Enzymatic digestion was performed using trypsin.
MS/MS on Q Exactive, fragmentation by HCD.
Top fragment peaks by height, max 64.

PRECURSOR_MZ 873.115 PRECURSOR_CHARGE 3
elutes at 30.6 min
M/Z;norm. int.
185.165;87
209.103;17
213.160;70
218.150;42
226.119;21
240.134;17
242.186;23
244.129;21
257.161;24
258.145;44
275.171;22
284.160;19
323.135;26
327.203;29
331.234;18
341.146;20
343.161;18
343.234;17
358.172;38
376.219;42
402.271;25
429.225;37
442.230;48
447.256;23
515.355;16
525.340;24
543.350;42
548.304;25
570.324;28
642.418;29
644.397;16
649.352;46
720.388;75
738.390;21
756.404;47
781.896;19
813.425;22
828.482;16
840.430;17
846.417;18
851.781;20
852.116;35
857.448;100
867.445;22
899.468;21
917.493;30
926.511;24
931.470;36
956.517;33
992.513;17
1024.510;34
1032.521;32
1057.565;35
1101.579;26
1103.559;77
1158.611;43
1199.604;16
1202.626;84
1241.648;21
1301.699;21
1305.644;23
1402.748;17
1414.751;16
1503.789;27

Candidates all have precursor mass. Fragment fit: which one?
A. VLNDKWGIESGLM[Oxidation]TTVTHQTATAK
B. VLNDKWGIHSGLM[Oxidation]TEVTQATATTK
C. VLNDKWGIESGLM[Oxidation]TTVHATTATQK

Candidate C: VLNDKWGIESGLM[Oxidation]TTVHATTATQK.

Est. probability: 99%
Peak assignments: a2 = 185.165, internal HA = 209.103, b2 = 213.160, internal DK = 244.129, y2-H2O = 257.161, y2-NH3 = 258.145, y2 = 275.171, b3 = 327.203, internal LND = 343.161, internal NDK = 358.172, y3 = 376.219, y8^2 = 429.225, b4 = 442.230, y4 = 447.256, y5 = 548.304, b5 = 570.324, y6 = 649.352, y7 = 720.388, b6 = 756.404, y15^2 = 781.896, b7 = 813.425, y16^2 = 846.417, precursor-CH4SO^3 = 851.781, precursor-CH4SO^3 M+1 = 852.116, y8 = 857.448, precursor-NH3^3 = 867.445, y18-CH4SO^2 = 899.468, b8 = 926.511, y18^2 = 931.470, y9 = 956.517, y19-CH4SO^2 = 992.513, y19^2 = 1024.510, y10 = 1057.565, y11 = 1158.611, b11 = 1199.604, y12-CH4SO = 1241.648, y12 = 1305.644